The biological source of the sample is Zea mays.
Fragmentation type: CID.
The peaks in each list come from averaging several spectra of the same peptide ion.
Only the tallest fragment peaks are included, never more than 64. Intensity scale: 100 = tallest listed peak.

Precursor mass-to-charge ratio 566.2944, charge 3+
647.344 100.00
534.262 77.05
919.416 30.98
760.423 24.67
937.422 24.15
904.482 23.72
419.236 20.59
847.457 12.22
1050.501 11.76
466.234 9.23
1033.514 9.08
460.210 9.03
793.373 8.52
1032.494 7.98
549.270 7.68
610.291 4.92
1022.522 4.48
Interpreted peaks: {"y5": 647.344, "y4": 534.262, "b9-H2O": 919.416, "y6": 760.423, "b9": 937.422, "y8": 904.482, "y3": 419.236, "y7": 847.457, "b10": 1050.501, "b4": 466.234, "y9": 1033.514, "b9-H2O²⁺": 460.210, "b7": 793.373, "b10-H2O": 1032.494, "b5-H2O": 549.270, "a10": 1022.522}
Suggested sequence: SLHQTPEGSLLDIMR
Confidence: 0.99
PTMs: none
Elemental formula: C72H121N21O24S
Calculated mass: 1695.8614 Da
Share of listed intensity explained: 99%